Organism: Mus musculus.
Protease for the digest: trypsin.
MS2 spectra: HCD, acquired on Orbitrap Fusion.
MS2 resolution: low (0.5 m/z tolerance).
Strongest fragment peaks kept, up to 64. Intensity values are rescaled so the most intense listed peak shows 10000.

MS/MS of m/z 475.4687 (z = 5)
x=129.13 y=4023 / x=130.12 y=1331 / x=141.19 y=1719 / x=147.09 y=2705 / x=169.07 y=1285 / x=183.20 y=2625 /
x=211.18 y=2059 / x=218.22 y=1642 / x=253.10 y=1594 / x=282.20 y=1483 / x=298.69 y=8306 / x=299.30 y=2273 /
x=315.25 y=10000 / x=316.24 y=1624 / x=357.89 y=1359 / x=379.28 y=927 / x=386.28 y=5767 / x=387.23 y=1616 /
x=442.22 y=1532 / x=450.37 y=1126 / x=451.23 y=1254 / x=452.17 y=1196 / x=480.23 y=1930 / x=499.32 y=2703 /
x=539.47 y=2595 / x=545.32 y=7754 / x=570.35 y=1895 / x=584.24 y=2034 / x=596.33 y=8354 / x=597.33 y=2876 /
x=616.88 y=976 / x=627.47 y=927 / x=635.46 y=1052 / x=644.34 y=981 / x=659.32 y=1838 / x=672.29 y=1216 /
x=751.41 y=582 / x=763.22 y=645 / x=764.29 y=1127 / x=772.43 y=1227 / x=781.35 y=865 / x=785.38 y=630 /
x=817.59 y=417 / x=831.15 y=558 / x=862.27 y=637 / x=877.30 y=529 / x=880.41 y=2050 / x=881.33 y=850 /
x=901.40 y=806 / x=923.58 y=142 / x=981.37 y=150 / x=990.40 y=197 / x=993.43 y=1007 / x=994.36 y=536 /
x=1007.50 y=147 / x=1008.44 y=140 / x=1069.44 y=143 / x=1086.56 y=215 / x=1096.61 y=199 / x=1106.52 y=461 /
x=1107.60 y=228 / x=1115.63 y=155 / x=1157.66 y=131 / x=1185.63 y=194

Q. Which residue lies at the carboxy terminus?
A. Lysine, symbol K.

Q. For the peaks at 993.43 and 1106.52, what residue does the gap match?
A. Between the peaks lies a gap of 113.09, matching leucine or isoleucine (L/I), for which the residue mass is 113.08.

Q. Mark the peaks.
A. {"147.09": "y1", "218.22": "y2", "315.25": "y3", "386.28": "y4", "499.32": "y5", "596.33": "y6", "298.69": "y6²⁺", "570.35": "y11²⁺", "480.23": "b4", "751.41": "b7", "880.41": "b8", "993.43": "b9", "1106.52": "b10", "450.37": "b12³⁺", "129.13": "y1-H2O", "211.18": "b2-NH3", "862.27": "b8-H2O", "831.15": "b15-H2O²⁺", "387.23": "y4 M+1", "597.33": "y6 M+1", "881.33": "b8 M+1", "994.36": "b9 M+1", "1107.60": "b10 M+1"}

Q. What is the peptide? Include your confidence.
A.
- VQDHIASELLKNKDSVPLAPAK (confident)